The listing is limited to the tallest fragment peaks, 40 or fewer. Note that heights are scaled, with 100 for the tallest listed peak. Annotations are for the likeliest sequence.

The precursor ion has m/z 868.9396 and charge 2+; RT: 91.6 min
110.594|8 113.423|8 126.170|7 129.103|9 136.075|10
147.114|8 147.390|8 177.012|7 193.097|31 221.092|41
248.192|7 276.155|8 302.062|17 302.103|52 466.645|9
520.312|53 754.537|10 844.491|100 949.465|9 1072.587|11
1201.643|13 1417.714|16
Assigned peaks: 844.49 y7, 520.31 y4, 221.09 b2, 193.10 a2, 1417.71 y12, 1201.64 y10, 136.08 Y immonium, 129.10 y1-H2O, 147.11 y1
Candidate peptides:
1. GYVSEEDIPNLPYLK	99%
Modified residues: none
Chemical formula: C80H121N17O26
Calculated mass: 1735.8669 Da
Matched intensity: 63%
Backbone bonds with an ion: 6 of 14
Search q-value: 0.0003

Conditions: The material is from Arabidopsis thaliana. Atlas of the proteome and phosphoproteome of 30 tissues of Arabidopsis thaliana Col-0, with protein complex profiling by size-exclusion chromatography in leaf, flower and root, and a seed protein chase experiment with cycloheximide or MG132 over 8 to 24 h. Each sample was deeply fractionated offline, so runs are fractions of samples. Recorded for this sample: strain: Columbia-0; genotype: wild type. The proteins had been digested by trypsin. The spectra come from Q Exactive HF, and fragmentation was by HCD.